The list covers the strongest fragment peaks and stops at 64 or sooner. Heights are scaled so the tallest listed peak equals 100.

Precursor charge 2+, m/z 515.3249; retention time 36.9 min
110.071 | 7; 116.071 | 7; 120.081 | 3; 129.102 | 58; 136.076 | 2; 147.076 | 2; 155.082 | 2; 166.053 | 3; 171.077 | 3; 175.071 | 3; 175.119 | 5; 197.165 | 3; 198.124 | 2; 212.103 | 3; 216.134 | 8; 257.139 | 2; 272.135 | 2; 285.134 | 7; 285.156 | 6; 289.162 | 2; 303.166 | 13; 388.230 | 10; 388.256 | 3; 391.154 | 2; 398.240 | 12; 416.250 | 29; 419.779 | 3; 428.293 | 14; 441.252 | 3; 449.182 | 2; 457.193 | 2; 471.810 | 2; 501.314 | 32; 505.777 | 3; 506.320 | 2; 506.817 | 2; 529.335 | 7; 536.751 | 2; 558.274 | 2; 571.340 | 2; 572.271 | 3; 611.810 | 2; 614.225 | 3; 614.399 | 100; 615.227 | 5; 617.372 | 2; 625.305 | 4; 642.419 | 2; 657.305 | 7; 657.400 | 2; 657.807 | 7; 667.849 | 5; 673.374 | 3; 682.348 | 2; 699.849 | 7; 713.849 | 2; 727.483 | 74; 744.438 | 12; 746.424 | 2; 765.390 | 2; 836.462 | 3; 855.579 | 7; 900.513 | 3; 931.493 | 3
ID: SSKIIIVNR
Match confidence: almost certain
Mods: none
Chemical formula: C45H84N14O13
Theoretical neutral mass: 1028.6342 Da
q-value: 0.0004
Protein match: 2-hydroxyacyl-CoA lyase 2 (ILVBL, A1L0T0)
Species: Homo sapiens
Measured neutral mass: 1028.635 Da
Peaks accounted for:
110.071 | 7 = unknown; 116.071 | 7 = unknown; 120.081 | 3 = unknown; 129.102 | 58 = unknown; 136.076 | 2 = unknown; 147.076 | 2 = a2; 155.082 | 2 = unknown; 166.053 | 3 = unknown; 171.077 | 3 = unknown; 175.071 | 3 = b2; 175.119 | 5 = y1; 197.165 | 3 = unknown; 198.124 | 2 = int(SK-H2O); 212.103 | 3 = unknown; 216.134 | 8 = int(SK); 257.139 | 2 = unknown; 272.135 | 2 = y2-NH3; 285.134 | 7 = unknown; 285.156 | 6 = b3-H2O; 289.162 | 2 = y2; 303.166 | 13 = b3; 388.230 | 10 = y3; 388.256 | 3 = a4; 391.154 | 2 = unknown; 398.240 | 12 = b4-H2O; 416.250 | 29 = b4; 419.779 | 3 = y7-NH3(2+); 428.293 | 14 = y7(2+); 441.252 | 3 = unknown; 449.182 | 2 = unknown; 457.193 | 2 = unknown; 471.810 | 2 = y8(2+); 501.314 | 32 = y4; 505.777 | 3 = unknown; 506.320 | 2 = precursor-H2O(2+); 506.817 | 2 = precursor-H2O(2+) isotope; 529.335 | 7 = b5; 536.751 | 2 = unknown; 558.274 | 2 = unknown; 571.340 | 2 = unknown; 572.271 | 3 = unknown; 611.810 | 2 = unknown; 614.225 | 3 = unknown; 614.399 | 100 = y5; 615.227 | 5 = unknown; 617.372 | 2 = unknown; 625.305 | 4 = unknown; 642.419 | 2 = b6; 657.305 | 7 = unknown; 657.400 | 2 = unknown; 657.807 | 7 = unknown; 667.849 | 5 = unknown; 673.374 | 3 = unknown; 682.348 | 2 = unknown; 699.849 | 7 = unknown; 713.849 | 2 = unknown; 727.483 | 74 = y6; 744.438 | 12 = unknown; 746.424 | 2 = unknown; 765.390 | 2 = unknown; 836.462 | 3 = unknown; 855.579 | 7 = y7; 900.513 | 3 = unknown; 931.493 | 3 = unknown

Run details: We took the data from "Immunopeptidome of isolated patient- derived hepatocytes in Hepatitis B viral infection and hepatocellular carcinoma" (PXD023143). The sample is from Homo sapiens. Sample conditions: extract: HLA-I bound peptides (immunoprecipitation). No enzymatic digestion preceded the measurement of these peptides. Fragmentation: HCD; instrument: Orbitrap Fusion Lumos.